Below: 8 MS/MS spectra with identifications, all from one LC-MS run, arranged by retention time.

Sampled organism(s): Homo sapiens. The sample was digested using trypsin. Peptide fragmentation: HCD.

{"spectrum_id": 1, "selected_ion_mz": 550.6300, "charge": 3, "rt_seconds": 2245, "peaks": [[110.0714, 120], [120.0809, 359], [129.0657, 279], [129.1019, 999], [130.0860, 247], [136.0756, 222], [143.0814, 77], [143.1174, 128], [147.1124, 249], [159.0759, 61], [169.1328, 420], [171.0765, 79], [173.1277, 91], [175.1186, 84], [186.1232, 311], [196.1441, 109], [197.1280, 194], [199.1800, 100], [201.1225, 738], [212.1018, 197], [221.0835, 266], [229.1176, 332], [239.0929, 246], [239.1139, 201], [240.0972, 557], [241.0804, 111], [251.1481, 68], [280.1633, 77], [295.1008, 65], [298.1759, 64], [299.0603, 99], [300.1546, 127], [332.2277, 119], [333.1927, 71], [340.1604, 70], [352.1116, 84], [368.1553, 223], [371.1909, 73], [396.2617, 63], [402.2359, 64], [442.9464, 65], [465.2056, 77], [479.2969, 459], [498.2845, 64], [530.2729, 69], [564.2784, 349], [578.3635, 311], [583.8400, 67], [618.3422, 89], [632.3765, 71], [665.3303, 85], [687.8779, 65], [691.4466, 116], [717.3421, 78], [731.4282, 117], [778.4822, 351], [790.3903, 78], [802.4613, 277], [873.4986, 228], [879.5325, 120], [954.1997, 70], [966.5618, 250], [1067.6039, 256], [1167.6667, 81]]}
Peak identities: 129.1019 y1-H2O, 240.0972 b2-NH3, 479.2969 y4, 120.0809 immonium F, 778.4822 y7, 564.2784 b5-H2O, 578.3635 y5, 1067.6039 y10, 966.5618 y9, 147.1124 y1, 130.0860 y1-NH3, 368.1553 b3-H2O, 239.1139 b2-H2O, 879.5325 y8, 332.2277 y3, 691.4466 y6, 665.3303 b6-H2O, 465.2056 b4-H2O, 280.1633 PVT-H2O internal, 333.1927 FGK internal, 583.8400 y11^2, 687.8779 y13-H2O^2, 298.1759 PVT internal
First choice: QQEPVTSTSLVFGKK as its M+1 isotope
Certainty: very likely, 90%

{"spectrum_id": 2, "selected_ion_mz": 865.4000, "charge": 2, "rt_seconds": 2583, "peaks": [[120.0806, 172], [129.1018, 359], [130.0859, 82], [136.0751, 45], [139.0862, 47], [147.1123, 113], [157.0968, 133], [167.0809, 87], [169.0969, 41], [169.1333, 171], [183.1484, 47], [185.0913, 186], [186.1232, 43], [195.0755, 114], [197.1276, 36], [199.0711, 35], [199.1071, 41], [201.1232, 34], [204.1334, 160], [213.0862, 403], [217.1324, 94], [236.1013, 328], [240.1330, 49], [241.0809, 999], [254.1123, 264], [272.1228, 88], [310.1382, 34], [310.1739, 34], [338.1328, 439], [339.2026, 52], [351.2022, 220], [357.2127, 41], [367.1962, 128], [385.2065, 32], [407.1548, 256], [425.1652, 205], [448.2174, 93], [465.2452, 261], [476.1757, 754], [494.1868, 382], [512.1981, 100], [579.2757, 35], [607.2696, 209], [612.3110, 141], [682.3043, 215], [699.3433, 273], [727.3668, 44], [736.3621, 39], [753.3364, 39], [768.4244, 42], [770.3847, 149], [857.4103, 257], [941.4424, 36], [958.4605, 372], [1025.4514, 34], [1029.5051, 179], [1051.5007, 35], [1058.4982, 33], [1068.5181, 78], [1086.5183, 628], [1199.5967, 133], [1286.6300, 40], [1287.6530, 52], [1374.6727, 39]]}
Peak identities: 1086.5183 y11, 958.4605 y9, 129.1018 y1-H2O, 699.3433 y6, 254.1123 PSS-H2O internal, 465.2452 y4, 857.4103 y8, 351.2022 y3, 1029.5051 y10, 120.0806 immonium F, 204.1334 y2, 770.3847 y7, 612.3110 y5, 1199.5967 y12, 147.1123 y1, 448.2174 y4-NH3, 272.1228 PSS internal, 130.0859 y1-NH3, 1068.5181 y11-H2O, 186.1232 y2-H2O, 1286.6300 y13, 941.4424 y9-NH3, 385.2065 PSSL internal
First choice: (+43.01)-TDPSSLGATSASFNFGK
Certainty: near certain, 99%

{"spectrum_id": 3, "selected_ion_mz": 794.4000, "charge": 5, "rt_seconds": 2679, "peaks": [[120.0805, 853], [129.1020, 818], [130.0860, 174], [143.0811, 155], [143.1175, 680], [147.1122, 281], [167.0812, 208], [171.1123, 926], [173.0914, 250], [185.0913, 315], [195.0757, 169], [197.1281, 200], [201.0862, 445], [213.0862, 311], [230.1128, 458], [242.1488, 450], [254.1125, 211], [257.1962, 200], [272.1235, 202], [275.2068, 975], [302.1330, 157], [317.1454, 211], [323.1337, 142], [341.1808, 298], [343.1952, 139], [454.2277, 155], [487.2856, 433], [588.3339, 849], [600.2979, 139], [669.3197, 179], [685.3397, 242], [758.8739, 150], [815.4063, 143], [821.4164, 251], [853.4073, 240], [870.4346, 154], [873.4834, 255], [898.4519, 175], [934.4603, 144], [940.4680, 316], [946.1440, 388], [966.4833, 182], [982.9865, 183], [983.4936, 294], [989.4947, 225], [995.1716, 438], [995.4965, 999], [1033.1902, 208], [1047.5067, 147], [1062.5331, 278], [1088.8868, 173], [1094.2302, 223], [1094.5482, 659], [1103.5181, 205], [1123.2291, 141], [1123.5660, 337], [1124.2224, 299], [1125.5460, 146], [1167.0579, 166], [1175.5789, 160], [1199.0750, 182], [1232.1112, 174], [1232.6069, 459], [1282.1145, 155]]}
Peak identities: 275.2068 y2, 171.1123 b2, 120.0805 immonium F, 588.3339 y5, 129.1020 y1-H2O, 143.1175 a2, 1232.6069 y11, 230.1128 TQ internal, 242.1488 b3, 201.0862 AE internal, 995.1716 y26^3, 487.2856 y4, 946.1440 y25^3, 1123.5660 y30^3 iso1, 185.0913 SP internal, 213.0862 PD internal, 341.1808 PDK internal, 983.4936 y17^2 iso1, 147.1122 y1, 173.0914 AE-CO internal, 685.3397 y12^2, 853.4073 b9-H2O, 1094.2302 y29^3, 254.1125 AAE-H2O internal, 317.1454 TQS internal, 167.0812 SP-H2O internal, 272.1235 AAE internal, 257.1962 y2-H2O, 982.9865 y17^2, 966.4833 b10-H2O, 669.3197 b7-H2O, 130.0860 y1-NH3, 1232.1112 y21^2, 1088.8868 b30^3, 1167.0579 y20-NH3^2, 1175.5789 y10, 302.1330 AET internal, 143.0811 AA internal, 454.2277 b5-H2O, 758.8739 y13^2, 1047.5067 y18^2, 815.4063 y14^2, 1123.2291 y30^3, 600.2979 b6
First choice: VAAETQSPSLFGSTKLQQESTFLFHGNKTEDTPDKK as its M+1 isotope
Certainty: very likely, 90%

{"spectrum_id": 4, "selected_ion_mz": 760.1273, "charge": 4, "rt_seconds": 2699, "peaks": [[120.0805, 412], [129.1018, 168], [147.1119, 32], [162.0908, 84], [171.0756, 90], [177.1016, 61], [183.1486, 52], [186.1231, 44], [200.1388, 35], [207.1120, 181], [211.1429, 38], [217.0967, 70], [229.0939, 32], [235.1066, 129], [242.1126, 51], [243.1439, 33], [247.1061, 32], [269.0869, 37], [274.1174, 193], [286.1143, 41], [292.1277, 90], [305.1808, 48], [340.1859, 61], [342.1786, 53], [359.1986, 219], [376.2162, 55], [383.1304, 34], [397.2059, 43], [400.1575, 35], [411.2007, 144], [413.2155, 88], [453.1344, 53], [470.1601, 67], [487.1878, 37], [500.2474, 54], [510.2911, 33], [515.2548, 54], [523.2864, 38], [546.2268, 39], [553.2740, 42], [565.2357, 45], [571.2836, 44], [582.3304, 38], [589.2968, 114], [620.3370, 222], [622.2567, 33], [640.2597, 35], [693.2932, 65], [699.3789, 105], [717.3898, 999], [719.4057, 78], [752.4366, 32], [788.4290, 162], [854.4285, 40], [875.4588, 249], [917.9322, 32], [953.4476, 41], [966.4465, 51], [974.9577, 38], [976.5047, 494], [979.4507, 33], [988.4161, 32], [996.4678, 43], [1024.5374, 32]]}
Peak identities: 717.3898 y7, 976.5047 y10, 120.0805 immonium F, 875.4588 y9, 620.3370 y6, 359.1986 y7^2, 274.1174 b3-H2O, 207.1120 a2, 129.1018 y1-H2O, 788.4290 y8, 235.1066 b2, 699.3789 y7-H2O, 292.1277 b3, 413.2155 APPF internal, 217.0967 b2-H2O, 693.2932 b8-H2O, 340.1859 PLE internal, 376.2162 y4, 500.2474 PPFAS internal, 342.1786 NNI internal, 183.1486 PL-CO internal, 966.4465 b21-NH3^2, 305.1808 y3, 565.2357 b6-H2O, 571.2836 PPFASA internal, 186.1231 GK internal, 397.2059 PLEG internal, 953.4476 b11, 286.1143 NGN internal, 974.9577 b21^2, 211.1429 PL internal, 523.2864 y5, 400.1575 NGNN internal, 200.1388 y2-H2O, 510.2911 PLEGL internal, 622.2567 b7-H2O, 243.1439 GGK internal, 229.0939 NN internal, 147.1119 y1, 917.9322 b20^2
First choice: FSGFGSGAGGKPLEGLSNGNNITSAPPFASAK
Certainty: very likely, 90%

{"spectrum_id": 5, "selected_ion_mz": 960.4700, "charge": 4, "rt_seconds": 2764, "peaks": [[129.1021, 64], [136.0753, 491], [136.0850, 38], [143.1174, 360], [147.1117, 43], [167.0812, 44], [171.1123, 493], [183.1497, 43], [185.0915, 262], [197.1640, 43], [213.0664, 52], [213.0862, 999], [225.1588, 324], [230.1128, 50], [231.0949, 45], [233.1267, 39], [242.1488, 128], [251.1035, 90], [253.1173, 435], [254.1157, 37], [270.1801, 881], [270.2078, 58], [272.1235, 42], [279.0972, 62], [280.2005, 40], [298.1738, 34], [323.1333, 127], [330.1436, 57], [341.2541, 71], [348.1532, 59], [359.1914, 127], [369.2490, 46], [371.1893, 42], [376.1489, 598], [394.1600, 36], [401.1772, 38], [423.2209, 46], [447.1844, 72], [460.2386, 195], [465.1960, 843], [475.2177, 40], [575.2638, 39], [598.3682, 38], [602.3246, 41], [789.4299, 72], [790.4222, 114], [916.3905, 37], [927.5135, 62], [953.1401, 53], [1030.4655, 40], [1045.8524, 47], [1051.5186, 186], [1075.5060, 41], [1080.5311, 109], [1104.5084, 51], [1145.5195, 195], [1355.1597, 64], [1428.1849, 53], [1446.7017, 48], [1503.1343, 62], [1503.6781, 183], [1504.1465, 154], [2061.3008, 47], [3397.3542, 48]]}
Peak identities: 465.1960 ESTF internal, 171.1123 b2, 143.1174 a2, 460.2386 y4, 1051.5186 y28^3, 242.1488 b3, 359.1914 y3, 1080.5311 y29^3, 129.1021 y1-H2O, 1428.1849 y25^2, 1104.5084 y10, 1045.8524 b29^3, 147.1117 y1, 272.1235 AAE internal, 371.1893 b4, 1030.4655 y9-NH3, 575.2638 y5, 298.1738 PSL internal
First choice: VAAETQSPSLFGSTKLQQESTFLFHGNKTEDTPDK
Certainty: very likely, 90%

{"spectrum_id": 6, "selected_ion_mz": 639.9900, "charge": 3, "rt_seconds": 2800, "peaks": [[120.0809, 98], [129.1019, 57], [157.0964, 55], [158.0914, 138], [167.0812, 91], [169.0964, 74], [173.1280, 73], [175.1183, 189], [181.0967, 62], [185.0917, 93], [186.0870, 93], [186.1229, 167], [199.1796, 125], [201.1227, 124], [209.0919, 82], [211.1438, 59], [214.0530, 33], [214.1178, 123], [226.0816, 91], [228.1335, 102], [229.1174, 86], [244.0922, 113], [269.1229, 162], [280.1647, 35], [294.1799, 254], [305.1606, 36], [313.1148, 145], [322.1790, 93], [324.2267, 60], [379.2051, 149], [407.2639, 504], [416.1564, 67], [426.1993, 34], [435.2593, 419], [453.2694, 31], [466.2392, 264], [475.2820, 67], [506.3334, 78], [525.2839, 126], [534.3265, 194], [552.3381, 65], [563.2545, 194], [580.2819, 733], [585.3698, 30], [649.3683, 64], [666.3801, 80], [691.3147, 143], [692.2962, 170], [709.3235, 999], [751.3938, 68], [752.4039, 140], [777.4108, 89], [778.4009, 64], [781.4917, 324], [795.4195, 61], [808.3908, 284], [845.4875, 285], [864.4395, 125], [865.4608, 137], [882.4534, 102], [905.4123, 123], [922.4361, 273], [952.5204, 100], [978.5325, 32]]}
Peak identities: 709.3235 y6, 580.2819 y5, 435.2593 b4-H2O, 808.3908 y7, 922.4361 y8, 466.2392 y4, 534.3265 b5-H2O, 563.2545 y5-NH3, 175.1183 y1, 692.2962 y6-NH3, 186.1229 VN-CO internal, 379.2051 y3, 691.3147 y6-H2O, 158.0914 y1-NH3, 864.4395 b8-H2O, 201.1227 SL internal, 905.4123 y8-NH3, 214.1178 VN internal, 244.0922 NE internal, 228.1335 LN internal, 882.4534 b8, 120.0809 immonium F, 226.0816 NE-H2O internal, 777.4108 b7-H2O, 229.1174 VE internal, 209.0919 b2-H2O, 666.3801 b6, 173.1280 SL-CO internal, 552.3381 b5, 778.4009 b7-NH3, 795.4195 b7, 324.2267 PLL internal, 211.1438 PL internal, 305.1606 y2-NH3, 453.2694 b4
First choice: EPLLVNESLNVENSGFR as its M+1 isotope
Certainty: very likely, 85%
Runners-up: another sequence or form, long shot, 15%

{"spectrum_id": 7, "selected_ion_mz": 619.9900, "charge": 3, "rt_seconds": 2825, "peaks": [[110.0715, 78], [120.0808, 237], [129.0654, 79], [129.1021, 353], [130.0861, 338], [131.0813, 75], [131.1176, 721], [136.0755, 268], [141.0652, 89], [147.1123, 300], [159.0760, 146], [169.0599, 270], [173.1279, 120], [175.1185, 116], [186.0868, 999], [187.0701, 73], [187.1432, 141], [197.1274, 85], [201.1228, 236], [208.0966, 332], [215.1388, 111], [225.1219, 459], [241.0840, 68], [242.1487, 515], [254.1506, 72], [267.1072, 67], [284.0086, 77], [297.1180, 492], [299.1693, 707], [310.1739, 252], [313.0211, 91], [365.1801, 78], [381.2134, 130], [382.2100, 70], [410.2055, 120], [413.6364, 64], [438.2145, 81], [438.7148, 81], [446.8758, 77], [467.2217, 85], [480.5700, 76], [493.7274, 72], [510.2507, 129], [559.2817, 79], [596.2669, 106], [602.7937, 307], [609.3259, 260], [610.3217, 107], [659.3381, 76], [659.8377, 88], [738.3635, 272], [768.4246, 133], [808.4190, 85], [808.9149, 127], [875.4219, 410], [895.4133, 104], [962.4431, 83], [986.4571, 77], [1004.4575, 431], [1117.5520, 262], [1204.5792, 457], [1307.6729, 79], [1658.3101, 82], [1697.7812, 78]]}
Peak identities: 186.0868 QG internal, 299.1693 b3, 242.1487 b2, 225.1219 b2-NH3, 1204.5792 y10, 1004.4575 y8, 875.4219 y7, 129.1021 y1-H2O, 130.0861 y1-NH3, 602.7937 y10^2, 147.1123 y1, 738.3635 y6, 136.0755 immonium Y, 1117.5520 y9, 609.3259 y5, 310.1739 y2, 201.1228 LS internal, 159.0760 GQ(+0.98)-CO internal, 381.2134 y3, 510.2507 y4, 808.9149 y14^2, 173.1279 LS-CO internal, 410.2055 b4-H2O, 659.8377 y11^2 iso1, 467.2217 SIEH internal, 438.7148 y7^2 iso1, 438.2145 y7^2, 559.2817 y9^2, 110.0715 immonium H, 986.4571 y8-H2O, 659.3381 y11^2, 187.0701 GQ(+0.98) internal, 493.7274 y8-H2O^2, 267.1072 EH internal
First choice: LQGQ(+0.98)LLSIEHEVEAYK
Certainty: very likely, 95%

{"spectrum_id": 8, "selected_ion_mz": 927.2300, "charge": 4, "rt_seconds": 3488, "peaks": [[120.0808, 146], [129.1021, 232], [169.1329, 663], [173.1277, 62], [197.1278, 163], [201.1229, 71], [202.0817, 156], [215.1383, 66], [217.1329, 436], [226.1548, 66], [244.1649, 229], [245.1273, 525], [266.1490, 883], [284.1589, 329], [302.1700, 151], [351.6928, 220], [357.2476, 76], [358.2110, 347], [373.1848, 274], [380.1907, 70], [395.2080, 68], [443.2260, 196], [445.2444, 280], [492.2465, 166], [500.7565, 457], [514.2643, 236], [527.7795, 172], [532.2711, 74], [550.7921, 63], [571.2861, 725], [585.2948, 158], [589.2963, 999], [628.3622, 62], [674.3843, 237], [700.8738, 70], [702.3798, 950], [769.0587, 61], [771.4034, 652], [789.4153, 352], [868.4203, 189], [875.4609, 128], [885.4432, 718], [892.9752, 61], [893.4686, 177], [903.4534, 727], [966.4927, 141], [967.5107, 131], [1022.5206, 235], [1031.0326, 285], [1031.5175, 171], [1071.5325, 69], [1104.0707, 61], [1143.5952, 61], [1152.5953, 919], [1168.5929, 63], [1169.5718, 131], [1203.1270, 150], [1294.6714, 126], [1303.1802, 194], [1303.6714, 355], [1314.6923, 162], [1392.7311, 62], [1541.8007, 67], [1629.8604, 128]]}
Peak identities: 1152.5953 y20^2, 771.4034 y13^2, 1303.6714 y23^2 iso1, 129.1021 y1-H2O, 244.1649 y2, 1303.1802 y23^2, 1314.6923 y11, 1203.1270 y21^2, 120.0808 immonium F, 966.4927 y17^2, 1294.6714 y23-NH3^2, 357.2476 y3, 1541.8007 y13, 226.1548 y2-H2O, 1392.7311 y25-NH3^2, 1104.0707 y19^2, 1143.5952 y20-H2O^2, 892.9752 y16^2
First choice: (+42.01)-FGLSSGLSNPVSLTPFQFGVSNLGQEEKKEELPK
Certainty: very likely, 90%